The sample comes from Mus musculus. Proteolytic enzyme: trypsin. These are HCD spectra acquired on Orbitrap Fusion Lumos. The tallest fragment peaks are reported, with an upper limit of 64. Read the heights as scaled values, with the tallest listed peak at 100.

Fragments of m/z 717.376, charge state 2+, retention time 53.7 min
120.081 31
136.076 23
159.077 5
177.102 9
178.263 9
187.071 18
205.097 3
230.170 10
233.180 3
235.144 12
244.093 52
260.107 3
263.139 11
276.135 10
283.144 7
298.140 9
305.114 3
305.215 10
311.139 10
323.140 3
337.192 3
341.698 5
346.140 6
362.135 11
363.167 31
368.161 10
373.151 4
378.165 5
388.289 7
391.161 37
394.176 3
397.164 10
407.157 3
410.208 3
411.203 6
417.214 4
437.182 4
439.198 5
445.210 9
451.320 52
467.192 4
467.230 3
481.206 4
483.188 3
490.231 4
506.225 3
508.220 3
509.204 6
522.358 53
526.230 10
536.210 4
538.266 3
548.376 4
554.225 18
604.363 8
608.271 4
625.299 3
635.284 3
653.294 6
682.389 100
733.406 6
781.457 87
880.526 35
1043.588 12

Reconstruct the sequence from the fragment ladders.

The precursor ion (m/z 717.376, charge 2+) has a neutral mass of 1432.737 Da.

y series, C-terminal end first, starting from the mass of water plus a proton (19.018):
y1 451.320: +432.302 = K(+304.21)
y2 522.358: +71.038 = A
y3 682.389: +160.031 = C(+57.02)
y4 781.457: +99.068 = V
y5 880.526: +99.069 = V
y6 1043.588: +163.062 = Y
The gap from the last y ion to the whole peptide (MH+) is 390.16, which corresponds to a stretch of undetermined residues

b fragments, read from the N-terminus, starting with one proton (1.007):
b? 187.071: +186.064 = maybe W, or A + D, or E + G; order not shown
b? 244.093: +57.022 = G
b? 391.161: +147.068 = F
b? 554.225: +163.064 = Y
b? 653.294: +99.069 = V

These steps get as far as {186.064}GFYVVC[+57.0215]AK[+304.2071], leaving the gaps open.

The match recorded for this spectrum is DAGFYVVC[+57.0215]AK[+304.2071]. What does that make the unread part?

186.064 Da is DA, whose residues add up to 186.064.
The whole peptide comes to 1432.735 Da, against 1432.737 measured.

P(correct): 99%
Fragment matches: immonium F 120.08; immonium Y 136.08; a2 159.08; int(GF-CO) 177.10; b2 187.07; int(GF) 205.10; int(YV-CO) 235.14; b3 244.09; int(VC[+57.0215]) 260.11; int(YV) 263.14; int(AGF) 276.14; int(FY-CO) 283.14; tag ion 305.22; int(FY) 311.14; a4 363.17; int(GFY) 368.16; b4-H2O 373.15; b4 391.16; int(FYV) 410.21; int(AGFY) 439.20; y1 451.32; int(GFYV) 467.23; y2 522.36; a5 526.23; b5-H2O 536.21; b5 554.23; a6 625.30; b6-H2O 635.28; b6 653.29; y3 682.39; y4 781.46; y5 880.53; y6 1043.59